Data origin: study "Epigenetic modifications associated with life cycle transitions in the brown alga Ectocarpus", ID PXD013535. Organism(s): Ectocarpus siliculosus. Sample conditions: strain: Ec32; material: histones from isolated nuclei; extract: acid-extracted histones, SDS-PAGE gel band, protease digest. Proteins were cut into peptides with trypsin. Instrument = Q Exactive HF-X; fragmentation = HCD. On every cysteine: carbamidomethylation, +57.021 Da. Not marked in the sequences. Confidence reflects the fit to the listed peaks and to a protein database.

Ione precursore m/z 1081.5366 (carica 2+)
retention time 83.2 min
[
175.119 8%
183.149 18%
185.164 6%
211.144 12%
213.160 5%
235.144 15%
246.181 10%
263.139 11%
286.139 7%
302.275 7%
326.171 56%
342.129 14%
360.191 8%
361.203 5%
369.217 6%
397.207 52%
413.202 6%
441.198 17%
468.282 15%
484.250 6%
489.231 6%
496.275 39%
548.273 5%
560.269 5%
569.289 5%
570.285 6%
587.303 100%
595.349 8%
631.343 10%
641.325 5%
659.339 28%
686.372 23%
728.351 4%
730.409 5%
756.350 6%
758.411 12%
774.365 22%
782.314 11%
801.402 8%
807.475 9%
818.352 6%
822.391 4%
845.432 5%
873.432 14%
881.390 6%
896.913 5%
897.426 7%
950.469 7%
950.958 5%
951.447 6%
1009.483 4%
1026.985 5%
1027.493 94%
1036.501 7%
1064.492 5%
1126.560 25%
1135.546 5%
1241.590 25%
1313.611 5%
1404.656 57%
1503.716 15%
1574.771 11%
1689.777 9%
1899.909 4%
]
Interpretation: VYPLDAVYDVPEDVPEDVK
Probability correct: 0.90
Mods: none | Formula: C99H148N20O34 | Explained intensity: 78% | Species: Ectocarpus siliculosus | Precursor neutral mass: 2161.059 Da | Cleavage: one end was not made by the enzyme | Order not shown by the fragments: V1-Y2, P11-E12, P15-E16, V18-K19
Matched peaks:
* 183.149 = internal-PL-CO
* 211.144 = internal-PL
* 235.144 = a(2)
* 246.181 = y(2)
* 263.139 = b(2)
* 286.139 = internal-DAV
* 326.171 = internal-PLD
* 342.129 = internal-PED
* 360.191 = b(3)
* 361.203 = y(3)
* 397.207 = internal-PLDA
* 441.198 = internal-DVPE
* 489.231 = internal-YPLD
* 496.275 = internal-PLDAV
* 569.289 = y(5)-H2O
* 570.285 = b(5)-H2O
* 587.303 = y(5)
* 631.343 = a(6)
* 641.325 = b(6)-H2O
* 659.339 = b(6)
* 686.372 = y(6)
* 730.409 = a(7)
* 758.411 = b(7)
* 801.402 = y(7)
* 950.469 = y(17)^2
* 1009.483 = y(9)-H2O
* 1027.493 = y(9)
* 1036.501 = b(9)
* 1126.560 = y(10)
* 1241.590 = y(11)
* 1404.656 = y(12)
* 1503.716 = y(13)
* 1574.771 = y(14)
* 1689.777 = y(15)
* 1899.909 = y(17)